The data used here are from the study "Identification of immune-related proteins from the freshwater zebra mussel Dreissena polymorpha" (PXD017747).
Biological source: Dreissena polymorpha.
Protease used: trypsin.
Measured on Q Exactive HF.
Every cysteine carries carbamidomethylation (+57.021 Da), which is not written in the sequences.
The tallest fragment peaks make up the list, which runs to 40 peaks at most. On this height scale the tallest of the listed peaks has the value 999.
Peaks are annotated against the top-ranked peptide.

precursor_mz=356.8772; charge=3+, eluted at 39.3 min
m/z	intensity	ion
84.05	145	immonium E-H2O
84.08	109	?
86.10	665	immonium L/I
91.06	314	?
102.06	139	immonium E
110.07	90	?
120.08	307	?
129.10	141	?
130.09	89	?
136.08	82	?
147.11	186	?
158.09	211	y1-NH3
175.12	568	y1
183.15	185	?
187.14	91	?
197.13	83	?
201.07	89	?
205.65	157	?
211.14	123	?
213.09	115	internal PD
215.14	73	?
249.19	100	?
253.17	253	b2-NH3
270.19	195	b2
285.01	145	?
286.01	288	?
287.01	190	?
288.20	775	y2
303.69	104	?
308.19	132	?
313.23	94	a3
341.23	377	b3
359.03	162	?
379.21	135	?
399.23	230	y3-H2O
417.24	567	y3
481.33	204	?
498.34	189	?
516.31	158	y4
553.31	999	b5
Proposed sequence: LRAPDVELR
Confidence: 99%
Other candidates: none
Calculated mass: 1067.6087 Da
Precursor mass error: +1.0 ppm
Explained intensity: 59%
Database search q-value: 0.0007
Source protein: CD109 antigen (DPMN_116580, A0A9D4QU28)
Residues: 406-414
Order not shown by the fragments: L1-R2, P4-D5